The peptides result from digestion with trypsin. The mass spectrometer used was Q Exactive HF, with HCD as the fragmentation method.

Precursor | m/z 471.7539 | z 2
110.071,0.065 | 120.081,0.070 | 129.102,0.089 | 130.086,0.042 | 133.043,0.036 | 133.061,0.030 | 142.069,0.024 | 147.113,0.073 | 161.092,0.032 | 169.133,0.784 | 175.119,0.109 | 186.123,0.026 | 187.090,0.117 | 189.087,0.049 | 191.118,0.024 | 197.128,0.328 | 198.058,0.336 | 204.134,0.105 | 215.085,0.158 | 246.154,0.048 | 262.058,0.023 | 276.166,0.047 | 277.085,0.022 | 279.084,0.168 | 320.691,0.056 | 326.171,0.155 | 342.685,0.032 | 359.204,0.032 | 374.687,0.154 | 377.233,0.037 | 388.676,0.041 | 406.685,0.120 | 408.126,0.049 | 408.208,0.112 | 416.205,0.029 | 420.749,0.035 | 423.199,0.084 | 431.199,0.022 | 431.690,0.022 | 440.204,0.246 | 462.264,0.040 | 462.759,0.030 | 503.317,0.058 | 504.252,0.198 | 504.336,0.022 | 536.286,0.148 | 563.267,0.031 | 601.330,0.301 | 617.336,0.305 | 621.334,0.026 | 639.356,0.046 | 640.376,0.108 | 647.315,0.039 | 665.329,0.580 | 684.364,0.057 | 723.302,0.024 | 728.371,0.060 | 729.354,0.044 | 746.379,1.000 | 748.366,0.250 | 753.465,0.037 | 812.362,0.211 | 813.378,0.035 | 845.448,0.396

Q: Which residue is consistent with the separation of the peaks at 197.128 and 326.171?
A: The residue mass of glutamate (E) is 129.043, which matches the gap of 129.043.

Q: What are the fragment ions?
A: 746.379 = y6, 169.133 = a2, 845.448 = y7, 197.128 = b2, 617.336 = y5, 504.252 = y4, 326.171 = b3, 175.119 = y1, 728.371 = y6-H2O, 729.354 = y6-NH3

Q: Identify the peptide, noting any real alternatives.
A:
1) PVELSNQR - 0.99

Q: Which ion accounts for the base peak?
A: The peak at m/z 746.379 is assigned to y6, which represents the last 6 residues (ELSNQR), charge 1+.

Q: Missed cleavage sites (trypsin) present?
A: No missed sites.